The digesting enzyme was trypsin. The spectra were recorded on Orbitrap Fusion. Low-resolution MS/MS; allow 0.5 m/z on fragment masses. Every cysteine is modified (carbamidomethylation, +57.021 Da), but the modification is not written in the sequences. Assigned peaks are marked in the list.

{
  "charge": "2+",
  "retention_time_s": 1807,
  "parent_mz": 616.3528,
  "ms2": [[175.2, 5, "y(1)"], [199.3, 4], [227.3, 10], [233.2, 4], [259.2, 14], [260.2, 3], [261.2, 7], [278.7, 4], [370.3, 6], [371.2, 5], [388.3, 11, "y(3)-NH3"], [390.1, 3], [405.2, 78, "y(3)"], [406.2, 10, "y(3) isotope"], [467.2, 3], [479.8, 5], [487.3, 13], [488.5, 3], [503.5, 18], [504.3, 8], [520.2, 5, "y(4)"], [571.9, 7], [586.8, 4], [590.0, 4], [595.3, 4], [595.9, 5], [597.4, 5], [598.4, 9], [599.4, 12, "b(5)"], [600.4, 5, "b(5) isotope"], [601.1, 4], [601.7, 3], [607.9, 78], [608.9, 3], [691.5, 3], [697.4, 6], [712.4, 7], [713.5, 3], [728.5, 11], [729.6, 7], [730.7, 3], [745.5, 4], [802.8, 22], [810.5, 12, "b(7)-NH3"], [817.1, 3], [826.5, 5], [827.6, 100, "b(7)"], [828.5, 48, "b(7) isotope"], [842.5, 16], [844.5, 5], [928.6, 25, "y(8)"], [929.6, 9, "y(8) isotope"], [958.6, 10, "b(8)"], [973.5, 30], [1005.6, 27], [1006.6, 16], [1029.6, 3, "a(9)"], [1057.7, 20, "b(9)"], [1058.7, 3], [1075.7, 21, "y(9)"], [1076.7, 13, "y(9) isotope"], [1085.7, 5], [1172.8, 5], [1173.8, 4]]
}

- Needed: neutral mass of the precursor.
  1230.691 Da, obtained as 2 × (m/z − 1.00728).

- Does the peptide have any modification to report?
  The answer is no.

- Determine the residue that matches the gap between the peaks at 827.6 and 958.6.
  The difference is 131.0, which corresponds to methionine (M), residue mass 131.0.

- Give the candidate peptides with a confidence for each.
  RFPVVLDMVR
Certainty: 99%
Not ruled out: n/a

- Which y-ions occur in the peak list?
  y1, y3, y4, y8 and y9.

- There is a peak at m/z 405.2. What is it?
  At m/z 405.2: y(3), corresponding to the last 3 residues (MVR), charge 1+.